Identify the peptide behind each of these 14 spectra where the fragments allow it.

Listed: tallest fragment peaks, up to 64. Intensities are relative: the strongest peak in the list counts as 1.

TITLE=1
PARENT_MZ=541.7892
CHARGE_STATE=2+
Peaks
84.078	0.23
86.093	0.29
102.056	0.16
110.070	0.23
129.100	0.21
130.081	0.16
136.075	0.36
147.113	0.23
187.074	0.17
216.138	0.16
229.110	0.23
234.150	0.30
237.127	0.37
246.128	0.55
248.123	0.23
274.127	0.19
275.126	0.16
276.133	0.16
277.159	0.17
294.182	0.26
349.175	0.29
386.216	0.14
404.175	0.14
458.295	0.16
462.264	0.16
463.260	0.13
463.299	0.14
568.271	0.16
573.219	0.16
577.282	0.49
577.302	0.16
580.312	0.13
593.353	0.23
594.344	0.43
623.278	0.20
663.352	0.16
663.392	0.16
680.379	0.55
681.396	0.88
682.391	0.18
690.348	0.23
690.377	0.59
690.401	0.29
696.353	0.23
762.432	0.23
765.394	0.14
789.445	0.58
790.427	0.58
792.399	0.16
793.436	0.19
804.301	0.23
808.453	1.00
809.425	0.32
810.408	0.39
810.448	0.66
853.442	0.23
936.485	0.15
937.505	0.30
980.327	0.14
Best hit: TKYIDDTVK
Confidence: fairly confident
Other possibilities: none found
Assignments: 136.08: imm. Y, 147.11: y1+, 462.26: y4+, 577.28: y5+, 690.38: y6+, 853.44: y7+, 936.49: b8+

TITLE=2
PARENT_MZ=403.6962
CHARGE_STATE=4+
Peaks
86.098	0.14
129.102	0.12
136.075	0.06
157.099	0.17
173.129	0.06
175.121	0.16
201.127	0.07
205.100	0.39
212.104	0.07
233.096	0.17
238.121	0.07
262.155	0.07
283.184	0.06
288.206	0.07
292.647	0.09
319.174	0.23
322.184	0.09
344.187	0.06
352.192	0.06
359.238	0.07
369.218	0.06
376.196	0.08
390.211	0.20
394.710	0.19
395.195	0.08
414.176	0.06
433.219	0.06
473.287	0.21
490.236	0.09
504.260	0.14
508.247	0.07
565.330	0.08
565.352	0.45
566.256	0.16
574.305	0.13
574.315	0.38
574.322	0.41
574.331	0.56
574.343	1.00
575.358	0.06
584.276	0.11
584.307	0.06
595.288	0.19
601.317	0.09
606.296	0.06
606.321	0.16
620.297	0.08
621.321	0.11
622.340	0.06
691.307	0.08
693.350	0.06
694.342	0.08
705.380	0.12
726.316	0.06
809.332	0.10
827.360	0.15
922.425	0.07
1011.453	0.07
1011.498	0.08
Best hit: SNIHC(cam)NTIAPNAGSR
Confidence: confident
Other possibilities: none found
Assignments: 86.10: imm. L/I, 175.12: y1+, 262.16: y2+, 292.65: y6-NH3++, 319.17: y3+, 390.21: y4+, 414.18: b7++, 433.22: y12+++, 504.26: y5+, 584.28: y6-NH3+, 601.32: y6+, 726.32: b6+, 809.33: b7-H2O+, 827.36: b7+, 922.43: b8-H2O+, 1011.45: b9+

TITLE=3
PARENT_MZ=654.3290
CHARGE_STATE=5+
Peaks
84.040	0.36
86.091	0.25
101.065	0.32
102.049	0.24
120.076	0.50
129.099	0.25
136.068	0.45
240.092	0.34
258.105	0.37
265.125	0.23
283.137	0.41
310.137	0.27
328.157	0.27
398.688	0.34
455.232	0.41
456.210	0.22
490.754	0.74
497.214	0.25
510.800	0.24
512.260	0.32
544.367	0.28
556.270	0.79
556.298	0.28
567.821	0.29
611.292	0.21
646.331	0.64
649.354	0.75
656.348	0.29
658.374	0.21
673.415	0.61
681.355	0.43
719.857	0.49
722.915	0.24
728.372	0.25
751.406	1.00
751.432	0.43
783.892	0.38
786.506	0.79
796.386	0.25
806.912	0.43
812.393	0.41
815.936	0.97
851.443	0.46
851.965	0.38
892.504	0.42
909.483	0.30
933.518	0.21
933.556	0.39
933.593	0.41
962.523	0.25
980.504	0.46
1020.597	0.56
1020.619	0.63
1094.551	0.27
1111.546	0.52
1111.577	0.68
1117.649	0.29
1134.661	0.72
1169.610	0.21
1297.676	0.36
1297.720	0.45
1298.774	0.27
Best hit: GNKPDFHLAMPTEQAEGFYNSFLEQLRK
Confidence: fairly confident
Other possibilities: none found
Assignments: 283.14: b3-NH3+, 398.69: b7++, 455.23: b8++, 456.21: int(PTEQ), 490.75: b9++, 510.80: y8++, 512.26: b5+, 544.37: y4+, 556.27: b10++, 567.82: y9++, 646.33: b12-H2O++, 649.35: y10++, 673.42: y5+, 719.86: b13++, 751.41: y12++, 783.89: b14++, 786.51: y6+, 796.39: b7+, 806.91: y13-H2O++, 815.94: y13++, 851.44: y14++, 909.48: b8+, 933.56: y7+, 980.50: b9+, 1020.60: y8+, 1111.55: b10+, 1297.68: y10+

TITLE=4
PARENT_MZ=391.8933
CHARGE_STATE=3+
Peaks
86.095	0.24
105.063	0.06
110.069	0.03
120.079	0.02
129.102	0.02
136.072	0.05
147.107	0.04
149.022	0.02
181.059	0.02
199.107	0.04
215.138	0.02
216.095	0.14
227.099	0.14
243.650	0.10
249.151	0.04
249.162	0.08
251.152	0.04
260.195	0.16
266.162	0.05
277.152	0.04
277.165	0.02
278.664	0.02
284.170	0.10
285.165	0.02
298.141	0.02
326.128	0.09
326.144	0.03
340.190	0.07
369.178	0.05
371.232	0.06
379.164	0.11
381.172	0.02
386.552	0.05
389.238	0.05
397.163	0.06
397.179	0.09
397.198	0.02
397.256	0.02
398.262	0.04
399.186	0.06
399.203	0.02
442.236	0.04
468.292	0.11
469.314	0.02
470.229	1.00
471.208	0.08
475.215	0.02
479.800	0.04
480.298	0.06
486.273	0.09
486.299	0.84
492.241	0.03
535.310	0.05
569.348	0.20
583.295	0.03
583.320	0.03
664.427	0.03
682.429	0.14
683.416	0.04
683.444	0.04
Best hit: SQYLLTAIHK
Confidence: confident
Other possibilities: none found
Assignments: 86.10: imm. L/I, 110.07: imm. H, 129.10: y1-H2O+, 216.10: b2+, 266.16: y2-H2O+, 284.17: y2+, 379.16: b3+, 397.26: y3+, 398.26: y7++, 468.29: y4+, 475.22: b4-NH3+, 492.24: b4+, 535.31: y9-NH3++, 569.35: y5+, 664.43: y6-H2O+, 682.43: y6+

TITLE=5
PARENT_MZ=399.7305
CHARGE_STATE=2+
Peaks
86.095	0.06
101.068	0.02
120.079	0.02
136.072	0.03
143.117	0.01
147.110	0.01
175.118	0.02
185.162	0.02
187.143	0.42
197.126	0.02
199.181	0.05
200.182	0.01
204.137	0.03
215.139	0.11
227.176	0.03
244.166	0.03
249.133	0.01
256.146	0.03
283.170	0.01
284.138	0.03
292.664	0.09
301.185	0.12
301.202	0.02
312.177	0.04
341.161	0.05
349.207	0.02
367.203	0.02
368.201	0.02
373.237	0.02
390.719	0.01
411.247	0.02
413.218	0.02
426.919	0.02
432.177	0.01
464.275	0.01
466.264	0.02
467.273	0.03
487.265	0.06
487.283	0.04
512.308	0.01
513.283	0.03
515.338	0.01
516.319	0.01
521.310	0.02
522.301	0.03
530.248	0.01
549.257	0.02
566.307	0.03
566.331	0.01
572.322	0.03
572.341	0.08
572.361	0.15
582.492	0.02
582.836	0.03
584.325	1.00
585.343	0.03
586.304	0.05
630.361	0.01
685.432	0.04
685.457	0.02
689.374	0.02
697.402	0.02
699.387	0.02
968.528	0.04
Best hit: TLPWGPK
Confidence: confident
Other possibilities: none found
Assignments: 86.10: imm. L/I, 147.11: y1+, 187.14: a2+, 197.13: b2-H2O+, 215.14: b2+, 244.17: y2+, 256.15: int(PW-CO), 284.14: int(PW), 292.66: y5++, 301.19: y3+, 341.16: int(PWG), 349.21: y6++, 390.72: parent-H2O++, 487.27: y4+, 584.33: y5+, 697.40: y6+

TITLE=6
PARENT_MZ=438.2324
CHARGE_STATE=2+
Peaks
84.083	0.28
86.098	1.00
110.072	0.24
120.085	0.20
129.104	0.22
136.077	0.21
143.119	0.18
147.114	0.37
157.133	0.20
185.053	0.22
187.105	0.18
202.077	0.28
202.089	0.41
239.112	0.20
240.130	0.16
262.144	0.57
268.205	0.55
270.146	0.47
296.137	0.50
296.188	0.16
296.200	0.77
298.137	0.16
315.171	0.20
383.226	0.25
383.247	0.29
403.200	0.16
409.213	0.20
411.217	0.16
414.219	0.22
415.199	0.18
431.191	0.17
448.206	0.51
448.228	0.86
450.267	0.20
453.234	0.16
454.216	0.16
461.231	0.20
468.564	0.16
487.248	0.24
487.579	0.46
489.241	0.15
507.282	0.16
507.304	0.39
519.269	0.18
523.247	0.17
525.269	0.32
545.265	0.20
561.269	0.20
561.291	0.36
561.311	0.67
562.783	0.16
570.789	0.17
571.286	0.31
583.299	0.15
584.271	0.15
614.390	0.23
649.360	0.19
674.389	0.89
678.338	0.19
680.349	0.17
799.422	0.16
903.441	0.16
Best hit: SNILWDK
Confidence: confident
Other possibilities: none found
Assignments: 84.08: imm. K-NH3, 86.10: imm. L/I, 129.10: y1-H2O+, 147.11: y1+, 185.05: b2-NH3+, 202.09: b2+, 262.14: y2+, 298.14: b3-NH3+, 315.17: b3+, 431.19: y3-NH3+, 448.23: y3+, 561.31: y4+, 674.39: y5+

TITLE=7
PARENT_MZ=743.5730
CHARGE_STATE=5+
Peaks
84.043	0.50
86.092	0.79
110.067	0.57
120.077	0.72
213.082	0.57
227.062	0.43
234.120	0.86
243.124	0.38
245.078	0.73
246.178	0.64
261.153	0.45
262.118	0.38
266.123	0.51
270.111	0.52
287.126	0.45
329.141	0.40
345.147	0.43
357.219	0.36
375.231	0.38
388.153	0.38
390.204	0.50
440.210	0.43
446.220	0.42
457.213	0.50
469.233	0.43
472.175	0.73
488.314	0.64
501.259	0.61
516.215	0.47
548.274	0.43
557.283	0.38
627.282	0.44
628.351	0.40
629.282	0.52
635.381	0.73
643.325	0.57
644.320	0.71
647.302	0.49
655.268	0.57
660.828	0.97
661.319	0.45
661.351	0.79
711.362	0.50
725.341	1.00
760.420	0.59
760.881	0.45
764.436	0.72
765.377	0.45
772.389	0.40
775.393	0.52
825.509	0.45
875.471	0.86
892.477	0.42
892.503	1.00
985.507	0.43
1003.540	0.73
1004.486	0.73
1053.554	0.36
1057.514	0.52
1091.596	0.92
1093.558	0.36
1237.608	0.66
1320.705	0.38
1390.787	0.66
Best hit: NFTQGLVEDAPDGSDASQLLHQAEVAQQEFLEVK
Confidence: tentative
Other possibilities: none found
Assignments: 234.12: a2+, 246.18: y2+, 262.12: b2+, 357.22: y3-H2O+, 375.23: y3+, 488.31: y4+, 635.38: y5+, 643.33: b6-H2O+, 661.32: b6+, 892.48: y7+, 1004.49: b9+, 1057.51: b10-H2O+

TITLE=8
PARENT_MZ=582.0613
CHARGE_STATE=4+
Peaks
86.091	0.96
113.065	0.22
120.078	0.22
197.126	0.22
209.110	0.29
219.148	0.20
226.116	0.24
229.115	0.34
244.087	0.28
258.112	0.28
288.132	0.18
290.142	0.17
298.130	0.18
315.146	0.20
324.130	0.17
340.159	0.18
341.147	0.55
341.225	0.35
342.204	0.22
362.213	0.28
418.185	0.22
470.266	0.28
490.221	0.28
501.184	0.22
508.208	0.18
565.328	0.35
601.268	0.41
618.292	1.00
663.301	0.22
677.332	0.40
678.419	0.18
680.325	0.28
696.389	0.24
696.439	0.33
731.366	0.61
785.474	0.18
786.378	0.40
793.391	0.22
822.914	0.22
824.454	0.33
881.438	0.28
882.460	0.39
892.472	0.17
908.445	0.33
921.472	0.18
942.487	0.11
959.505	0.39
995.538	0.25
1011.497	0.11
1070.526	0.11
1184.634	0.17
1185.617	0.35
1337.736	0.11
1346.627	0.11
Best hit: QLVEIILTAC(cam)PQDLIQAEDR
Confidence: fairly confident
Other possibilities: none found
Assignments: 290.14: y2+, 341.15: int(PQD), 341.23: b3+, 342.20: int(LVE), 470.27: b4+, 490.22: y4+, 501.18: int(C(cam)PQD), 565.33: b5-H2O+, 601.27: y5-NH3+, 618.29: y5+, 678.42: b6-H2O+, 696.44: b6+, 731.37: y6+, 959.51: y8+, 1070.53: y9-NH3+

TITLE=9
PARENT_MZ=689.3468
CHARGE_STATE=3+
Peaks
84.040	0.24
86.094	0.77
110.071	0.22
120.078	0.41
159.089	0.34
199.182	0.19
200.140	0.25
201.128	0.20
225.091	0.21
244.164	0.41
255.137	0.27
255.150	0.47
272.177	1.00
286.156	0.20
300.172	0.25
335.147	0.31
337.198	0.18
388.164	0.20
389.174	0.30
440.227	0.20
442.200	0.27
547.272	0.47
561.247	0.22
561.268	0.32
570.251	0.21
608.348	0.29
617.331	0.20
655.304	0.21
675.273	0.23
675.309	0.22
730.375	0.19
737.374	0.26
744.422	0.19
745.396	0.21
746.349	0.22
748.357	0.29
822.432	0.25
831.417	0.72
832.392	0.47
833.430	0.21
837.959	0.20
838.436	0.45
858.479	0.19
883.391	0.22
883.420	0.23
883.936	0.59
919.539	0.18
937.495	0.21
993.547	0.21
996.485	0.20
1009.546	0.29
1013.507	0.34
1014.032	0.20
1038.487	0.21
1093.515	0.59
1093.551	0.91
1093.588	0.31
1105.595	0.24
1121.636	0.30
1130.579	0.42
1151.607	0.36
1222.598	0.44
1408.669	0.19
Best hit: WITGLSWEPLHANPEC(cam)R
Confidence: fairly confident
Other possibilities: none found
Assignments: 86.09: imm. L/I, 110.07: imm. H, 159.09: imm. W, 272.18: a2+, 300.17: b2+, 335.15: y2+, 440.23: b4-H2O+, 442.20: y7++, 547.27: y9++, 561.25: y4+, 748.36: y12++, 883.39: y7+, 883.94: y15++, 996.49: y8+, 1093.52: y9+, 1222.60: y10+, 1408.67: y11+

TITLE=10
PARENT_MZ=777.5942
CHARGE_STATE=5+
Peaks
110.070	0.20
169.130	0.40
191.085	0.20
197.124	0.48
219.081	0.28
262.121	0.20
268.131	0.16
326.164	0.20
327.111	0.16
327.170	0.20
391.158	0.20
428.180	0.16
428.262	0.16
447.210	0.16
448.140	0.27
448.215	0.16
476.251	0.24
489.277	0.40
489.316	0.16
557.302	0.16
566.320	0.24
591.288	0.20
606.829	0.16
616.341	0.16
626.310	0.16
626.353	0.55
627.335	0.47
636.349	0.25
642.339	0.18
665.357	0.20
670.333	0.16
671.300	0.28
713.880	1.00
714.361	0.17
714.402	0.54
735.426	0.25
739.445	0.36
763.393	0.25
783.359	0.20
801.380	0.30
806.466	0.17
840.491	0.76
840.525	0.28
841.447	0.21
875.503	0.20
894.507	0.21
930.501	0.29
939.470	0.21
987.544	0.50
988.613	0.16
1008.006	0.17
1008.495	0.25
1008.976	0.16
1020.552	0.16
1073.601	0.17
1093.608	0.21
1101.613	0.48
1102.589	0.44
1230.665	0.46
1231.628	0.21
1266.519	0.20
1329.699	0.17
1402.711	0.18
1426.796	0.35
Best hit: SMSC(cam)PSTGLTEDILTHIGNVASSVPVENFTIHGGLSR
Confidence: tentative
Other possibilities: none found
Assignments: 110.07: imm. H, 191.09: a2+, 219.08: b2+, 448.14: b4-H2O+, 476.25: y13+++, 489.28: y5+, 626.35: y6+, 665.36: y12++, 713.88: y13++, 840.49: y8+, 841.45: y16-H2O++, 987.54: y9+, 1266.52: b12+, 1329.70: y12+

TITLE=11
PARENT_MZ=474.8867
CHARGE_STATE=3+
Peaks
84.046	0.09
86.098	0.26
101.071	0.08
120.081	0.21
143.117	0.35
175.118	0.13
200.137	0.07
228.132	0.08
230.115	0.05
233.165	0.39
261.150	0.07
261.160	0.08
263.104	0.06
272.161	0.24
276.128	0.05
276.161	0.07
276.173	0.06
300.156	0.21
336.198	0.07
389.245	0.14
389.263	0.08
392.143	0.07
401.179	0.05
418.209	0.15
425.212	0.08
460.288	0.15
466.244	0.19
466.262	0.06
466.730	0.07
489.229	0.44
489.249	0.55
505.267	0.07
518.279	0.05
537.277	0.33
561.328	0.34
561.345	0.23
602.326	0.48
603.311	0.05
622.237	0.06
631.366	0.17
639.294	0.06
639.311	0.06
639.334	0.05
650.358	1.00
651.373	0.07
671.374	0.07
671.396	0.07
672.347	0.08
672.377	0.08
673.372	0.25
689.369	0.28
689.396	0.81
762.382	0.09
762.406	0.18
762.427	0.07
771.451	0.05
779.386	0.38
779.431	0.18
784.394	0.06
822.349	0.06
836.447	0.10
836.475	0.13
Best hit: FDETEQALANER
Confidence: confident
Other possibilities: none found
Assignments: 84.05: imm. E-H2O, 86.10: imm. L/I, 101.07: imm. Q, 120.08: imm. F, 175.12: y1+, 263.10: b2+, 392.14: b3+, 401.18: y3-NH3+, 418.21: y3+, 489.25: y4+, 602.33: y5+, 622.24: b5+, 673.37: y6+, 784.39: y7-NH3+

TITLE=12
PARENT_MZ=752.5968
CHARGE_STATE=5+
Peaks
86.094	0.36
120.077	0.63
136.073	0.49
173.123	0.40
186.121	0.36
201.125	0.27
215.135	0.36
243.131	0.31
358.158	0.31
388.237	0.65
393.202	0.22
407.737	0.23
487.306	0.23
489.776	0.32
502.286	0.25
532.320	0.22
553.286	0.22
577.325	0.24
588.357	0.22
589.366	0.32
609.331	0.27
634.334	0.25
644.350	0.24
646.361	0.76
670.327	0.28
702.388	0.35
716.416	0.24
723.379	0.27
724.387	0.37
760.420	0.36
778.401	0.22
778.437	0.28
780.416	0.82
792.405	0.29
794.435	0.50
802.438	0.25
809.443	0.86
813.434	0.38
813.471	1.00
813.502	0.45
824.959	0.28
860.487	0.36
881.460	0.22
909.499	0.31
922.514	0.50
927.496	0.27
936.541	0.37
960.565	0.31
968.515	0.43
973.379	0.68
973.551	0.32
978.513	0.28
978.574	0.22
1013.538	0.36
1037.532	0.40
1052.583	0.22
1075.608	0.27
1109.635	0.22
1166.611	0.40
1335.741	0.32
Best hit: RLNSKPQDLTDAYGPPSNFLEIDIFNPQTVGVGR
Confidence: tentative
Other possibilities: none found
Assignments: 388.24: y4+, 487.31: y5+, 577.33: b10++, 588.36: y6+, 716.42: y7+, 780.42: b14++, 813.47: y8+, 909.50: y9-H2O+

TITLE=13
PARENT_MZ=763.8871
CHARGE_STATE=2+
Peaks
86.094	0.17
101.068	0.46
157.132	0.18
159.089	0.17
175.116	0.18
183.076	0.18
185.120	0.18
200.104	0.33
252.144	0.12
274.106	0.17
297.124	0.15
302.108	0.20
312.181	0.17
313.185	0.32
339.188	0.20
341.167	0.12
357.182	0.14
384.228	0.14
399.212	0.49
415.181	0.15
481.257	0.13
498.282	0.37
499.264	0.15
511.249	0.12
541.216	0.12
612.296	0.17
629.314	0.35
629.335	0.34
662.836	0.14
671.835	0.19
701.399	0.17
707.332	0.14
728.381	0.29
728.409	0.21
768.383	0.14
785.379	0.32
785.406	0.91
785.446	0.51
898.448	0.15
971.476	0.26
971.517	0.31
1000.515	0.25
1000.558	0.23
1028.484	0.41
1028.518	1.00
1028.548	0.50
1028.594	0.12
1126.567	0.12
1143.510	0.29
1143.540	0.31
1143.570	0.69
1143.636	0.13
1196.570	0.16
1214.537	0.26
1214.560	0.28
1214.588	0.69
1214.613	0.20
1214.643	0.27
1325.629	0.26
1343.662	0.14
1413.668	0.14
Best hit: LAQANGWGVMVSHR via the M+1 peak
Confidence: fairly confident
Other possibilities: none found
Assignments: 86.09: imm. L/I, 157.13: a2+, 159.09: imm. W, 175.12: y1+, 312.18: y2+, 313.19: b3+, 384.23: b4+, 399.21: y3+, 481.26: y4-NH3+, 498.28: y4+, 612.30: y5-NH3+, 629.31: y5+, 728.38: y6+, 768.38: y7-NH3+, 785.41: y7+, 971.48: y8+, 1028.48: b10+, 1028.52: y9+, 1196.57: b12-H2O+, 1214.59: b12+

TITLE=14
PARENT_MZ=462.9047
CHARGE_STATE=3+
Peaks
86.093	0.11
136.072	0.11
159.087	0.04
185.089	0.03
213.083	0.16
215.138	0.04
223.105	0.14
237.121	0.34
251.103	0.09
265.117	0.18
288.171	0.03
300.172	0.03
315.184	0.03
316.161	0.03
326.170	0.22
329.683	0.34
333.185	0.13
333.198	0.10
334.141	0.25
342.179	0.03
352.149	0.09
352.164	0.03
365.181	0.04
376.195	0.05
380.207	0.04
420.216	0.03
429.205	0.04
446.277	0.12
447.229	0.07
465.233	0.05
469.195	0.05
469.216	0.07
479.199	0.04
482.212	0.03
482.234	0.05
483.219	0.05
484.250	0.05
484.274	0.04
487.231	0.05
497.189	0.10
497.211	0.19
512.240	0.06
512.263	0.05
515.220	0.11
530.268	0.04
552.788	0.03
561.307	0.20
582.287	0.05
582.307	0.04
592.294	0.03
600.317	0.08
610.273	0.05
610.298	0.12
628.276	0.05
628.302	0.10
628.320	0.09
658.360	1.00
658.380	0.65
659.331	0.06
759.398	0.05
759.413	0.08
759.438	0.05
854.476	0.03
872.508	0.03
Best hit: TYSYLTPDLWK
Confidence: confident
Other possibilities: none found
Assignments: 215.14: int(LT), 237.12: a2+, 251.10: int(YS), 265.12: b2+, 300.17: int(LW), 315.18: y2-H2O+, 316.16: y2-NH3+, 326.17: int(PDL), 329.68: y5++, 333.20: y2+, 334.14: b3-H2O+, 352.15: b3+, 380.21: y6++, 446.28: y3+, 465.23: int(SYLT), 497.21: b4-H2O+, 515.22: b4+, 552.79: y9-H2O++, 561.31: y4+, 610.30: b5-H2O+, 628.30: b5+, 658.36: y5+, 759.40: y6+, 854.48: y7-H2O+

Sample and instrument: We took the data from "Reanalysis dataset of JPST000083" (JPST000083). Material from Homo sapiens was analysed. Digestion of the proteins employed trypsin. The instrument in this experiment was TripleTOF 5600.